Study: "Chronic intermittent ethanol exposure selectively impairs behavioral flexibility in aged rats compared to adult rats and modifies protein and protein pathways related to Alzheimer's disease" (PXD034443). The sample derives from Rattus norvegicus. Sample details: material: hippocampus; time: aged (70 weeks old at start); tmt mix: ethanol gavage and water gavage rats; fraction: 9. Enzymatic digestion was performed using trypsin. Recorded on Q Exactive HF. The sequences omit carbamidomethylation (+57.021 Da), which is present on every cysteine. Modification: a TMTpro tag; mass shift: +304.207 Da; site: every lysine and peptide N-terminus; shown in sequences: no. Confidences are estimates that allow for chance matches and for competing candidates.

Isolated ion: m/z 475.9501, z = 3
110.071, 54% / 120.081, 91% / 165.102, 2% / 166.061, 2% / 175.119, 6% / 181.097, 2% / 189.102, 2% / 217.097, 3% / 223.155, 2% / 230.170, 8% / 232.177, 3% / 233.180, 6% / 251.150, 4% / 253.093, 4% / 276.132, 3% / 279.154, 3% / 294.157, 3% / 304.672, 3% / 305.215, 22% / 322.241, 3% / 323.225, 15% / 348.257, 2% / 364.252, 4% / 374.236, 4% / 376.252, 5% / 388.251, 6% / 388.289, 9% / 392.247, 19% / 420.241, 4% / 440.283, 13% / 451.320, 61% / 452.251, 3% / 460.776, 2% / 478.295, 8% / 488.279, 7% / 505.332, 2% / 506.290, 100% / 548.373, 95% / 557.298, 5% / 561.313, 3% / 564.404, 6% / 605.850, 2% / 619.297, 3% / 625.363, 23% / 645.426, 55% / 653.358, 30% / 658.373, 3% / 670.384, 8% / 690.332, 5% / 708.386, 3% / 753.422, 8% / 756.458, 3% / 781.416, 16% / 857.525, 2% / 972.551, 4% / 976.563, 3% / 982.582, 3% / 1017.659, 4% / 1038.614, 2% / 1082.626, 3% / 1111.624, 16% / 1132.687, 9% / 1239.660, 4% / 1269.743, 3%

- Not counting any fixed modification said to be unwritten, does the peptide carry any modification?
  Modifications to report: none.

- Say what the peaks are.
  451.32 -> y1, 548.37 -> y2, 645.43 -> y3, 460.78 -> y5^2, 392.25 -> b1, 506.29 -> b2, 653.36 -> b3, 781.42 -> b4, 756.46 -> y4-NH3, 488.28 -> b2-H2O, 364.25 -> a1, 478.30 -> a2, 625.36 -> a3, 753.42 -> a4, 276.13 -> int FQ, 120.08 -> Imm-F, 305.22 -> tag ion

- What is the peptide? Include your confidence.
  SNFQPPK
Est. probability: 98%

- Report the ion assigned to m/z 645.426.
  The peak at m/z 645.426 is the ion y3, which here means the last 3 residues (PPK), charge 1+.

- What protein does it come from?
  Mitogen-activated protein kinase kinase kinase kinase 3 (Map4k3, Q924I2), residues 229 to 235 (other genes whose proteins hold it: 1).

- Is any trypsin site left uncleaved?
  No missed sites.